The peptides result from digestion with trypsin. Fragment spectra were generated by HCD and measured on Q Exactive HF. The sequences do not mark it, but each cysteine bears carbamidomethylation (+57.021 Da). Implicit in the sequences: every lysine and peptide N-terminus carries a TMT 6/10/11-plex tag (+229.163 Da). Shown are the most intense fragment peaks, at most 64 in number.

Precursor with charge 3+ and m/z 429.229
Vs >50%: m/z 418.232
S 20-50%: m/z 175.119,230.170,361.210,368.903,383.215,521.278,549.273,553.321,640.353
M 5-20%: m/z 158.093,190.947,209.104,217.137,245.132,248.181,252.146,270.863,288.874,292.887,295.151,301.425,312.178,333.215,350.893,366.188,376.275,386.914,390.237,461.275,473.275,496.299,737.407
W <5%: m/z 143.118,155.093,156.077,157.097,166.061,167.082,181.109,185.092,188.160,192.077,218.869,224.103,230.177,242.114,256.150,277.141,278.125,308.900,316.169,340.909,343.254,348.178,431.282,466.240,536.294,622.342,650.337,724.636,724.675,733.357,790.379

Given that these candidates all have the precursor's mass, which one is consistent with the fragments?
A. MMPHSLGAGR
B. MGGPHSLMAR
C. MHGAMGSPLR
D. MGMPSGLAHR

D, MGMPSGLAHR. In terms of matched b and y ions, the counts are 3 for A, 3 for B, 2 for C and 12 for D.

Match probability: 99%
Interpreted peaks: 157.097 -> int. PS-28, 158.093 -> y_1-17, 167.082 -> int. PS-18, 175.119 -> y_1, 181.109 -> int. AH-28, 185.092 -> int. PS, 209.104 -> int. AH, 224.103 -> int. PSG-18, 230.170 -> whole tag, 242.114 -> int. PSG, 295.151 -> y_2-17, 312.178 -> y_2, 333.215 -> a_1, 361.210 -> b_1, 366.188 -> y_3-17, 383.215 -> y_3, 390.237 -> a_2, 418.232 -> b_2, 496.299 -> y_4, 521.278 -> a_3, 536.294 -> y_5-17, 549.273 -> b_3, 553.321 -> y_5, 622.342 -> y_6-18, 640.353 -> y_6, 733.357 -> b_5, 737.407 -> y_7, 790.379 -> b_6